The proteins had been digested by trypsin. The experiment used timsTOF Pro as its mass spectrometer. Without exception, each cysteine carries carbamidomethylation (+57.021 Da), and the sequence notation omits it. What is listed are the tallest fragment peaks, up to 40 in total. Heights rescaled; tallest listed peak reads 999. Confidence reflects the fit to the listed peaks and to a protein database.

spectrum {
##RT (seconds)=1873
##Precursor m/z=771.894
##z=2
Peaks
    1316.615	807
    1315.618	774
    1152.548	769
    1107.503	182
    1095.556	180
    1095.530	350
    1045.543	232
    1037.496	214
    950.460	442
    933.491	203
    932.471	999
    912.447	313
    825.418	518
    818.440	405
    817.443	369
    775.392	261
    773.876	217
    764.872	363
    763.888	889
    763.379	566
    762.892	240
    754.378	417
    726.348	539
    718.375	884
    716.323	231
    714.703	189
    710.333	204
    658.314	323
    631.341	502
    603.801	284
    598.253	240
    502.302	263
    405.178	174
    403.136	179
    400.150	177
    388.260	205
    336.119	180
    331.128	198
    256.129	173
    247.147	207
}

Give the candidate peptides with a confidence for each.
1. KVYGYDVSENQLK: high

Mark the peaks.
internal SEN = 331.128 | internal GYD = 336.119 | y3 = 388.260 | y4 = 502.302 | y5 = 631.341 | y11²⁺ = 658.314 | y6 = 718.375 | b6 = 726.348 | precursor-H2O²⁺ = 762.892 | precursor-NH3²⁺ = 763.379 | y7 = 817.443 | b7 = 825.418 | b8 = 912.447 | y8 = 932.471 | y9 = 1095.530 | y10 = 1152.548 | y11 = 1315.618 | y11 iso1 = 1316.615

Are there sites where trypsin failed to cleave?
Number missed: 1, directly after K1.